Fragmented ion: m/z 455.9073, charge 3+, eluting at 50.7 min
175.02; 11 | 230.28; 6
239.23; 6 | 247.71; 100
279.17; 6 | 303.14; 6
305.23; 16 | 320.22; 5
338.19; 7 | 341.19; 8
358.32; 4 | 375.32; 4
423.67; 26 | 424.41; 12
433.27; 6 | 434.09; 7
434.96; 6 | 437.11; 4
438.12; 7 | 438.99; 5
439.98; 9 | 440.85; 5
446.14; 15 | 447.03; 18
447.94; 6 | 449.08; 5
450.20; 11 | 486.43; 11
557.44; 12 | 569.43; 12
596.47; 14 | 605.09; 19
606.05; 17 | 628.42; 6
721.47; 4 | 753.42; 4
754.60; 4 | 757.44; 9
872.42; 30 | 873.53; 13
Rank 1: [TMT6plex]-QQAAEDYRR (99%)
Modified residues: a TMT 6/10/11-plex tag on the N-terminus | Chemical formula: C54[13C]4H93N18[15N]O19 | Matched intensity: 50% | Bond coverage: 7 of 8 | Neutral mass: 1364.700 Da | Order not shown by the fragments: Y7-R8
Peak annotations: 175.02 [y1]; 247.71 [y3^2]; 305.23 [y4^2]; 358.32 [b1]; 450.20 [p-H2O^3]; 486.43 [b2]; 557.44 [b3]; 596.47 [b8^2]; 628.42 [b4]; 757.44 [b5]; 872.42 [b6]; 873.53 [b6 isotope]

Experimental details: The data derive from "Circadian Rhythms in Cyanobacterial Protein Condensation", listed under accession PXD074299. The sample derives from Synechococcus elongatus PCC 7942 = FACHB-805. Recorded for this sample: strain: PCC 7942; time: dawn; extract: soluble supernatant fraction. The digesting enzyme was trypsin. Peptides were fragmented with CID and the spectra were recorded on Orbitrap Fusion Lumos. Fragment masses are of low resolution, good to about 0.5 m/z.